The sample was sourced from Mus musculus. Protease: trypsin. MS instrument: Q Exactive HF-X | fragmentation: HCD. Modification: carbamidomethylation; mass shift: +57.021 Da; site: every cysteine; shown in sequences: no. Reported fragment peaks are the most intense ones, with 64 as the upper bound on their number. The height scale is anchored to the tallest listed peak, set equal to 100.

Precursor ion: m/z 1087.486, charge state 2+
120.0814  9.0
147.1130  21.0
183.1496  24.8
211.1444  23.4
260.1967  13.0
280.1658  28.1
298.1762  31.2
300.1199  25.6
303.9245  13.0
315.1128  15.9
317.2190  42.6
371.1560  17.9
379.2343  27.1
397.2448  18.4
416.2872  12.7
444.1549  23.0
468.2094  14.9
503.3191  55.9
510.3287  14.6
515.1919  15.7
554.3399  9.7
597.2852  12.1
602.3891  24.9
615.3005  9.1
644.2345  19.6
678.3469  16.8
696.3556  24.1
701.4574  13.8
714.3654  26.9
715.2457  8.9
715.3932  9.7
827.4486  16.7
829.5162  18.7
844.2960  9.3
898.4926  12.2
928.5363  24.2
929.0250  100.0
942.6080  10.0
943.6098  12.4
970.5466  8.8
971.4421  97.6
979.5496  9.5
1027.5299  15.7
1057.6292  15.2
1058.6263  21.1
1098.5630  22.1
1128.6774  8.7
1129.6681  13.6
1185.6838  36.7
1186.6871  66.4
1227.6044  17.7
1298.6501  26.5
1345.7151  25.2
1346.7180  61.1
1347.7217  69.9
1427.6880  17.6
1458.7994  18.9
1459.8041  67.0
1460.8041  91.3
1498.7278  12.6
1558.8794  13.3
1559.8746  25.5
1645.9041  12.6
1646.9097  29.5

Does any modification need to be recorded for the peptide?
No modification to report.

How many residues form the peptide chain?
The peptide has 19 residues.

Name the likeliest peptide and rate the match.
1. MTPGCEAEAEAEALCFFIK, very high

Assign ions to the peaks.
| m/z | ion |
|---|---|
| 120.0814 | Imm-F |
| 147.1130 | y1 |
| 260.1967 | y2 |
| 554.3399 | y4 |
| 714.3654 | y5 |
| 827.4486 | y6 |
| 898.4926 | y7 |
| 971.4421 | y17^2+ |
| 1027.5299 | y8 |
| 1098.5630 | y9 |
| 1227.6044 | y10 |
| 1298.6501 | y11 |
| 1427.6880 | y12 |
| 1498.7278 | y13 |
Likely interfering peptide: DTTPLSVLCGADIQVVSVGIK (2+), giving y3 317.2190, y4 416.2872, y5 503.3191, y6 602.3891, b6 615.3005, y7 701.4574, y8 829.5162, y10 1057.6292, y12 1185.6838, y13 1345.7151, y14 1458.7994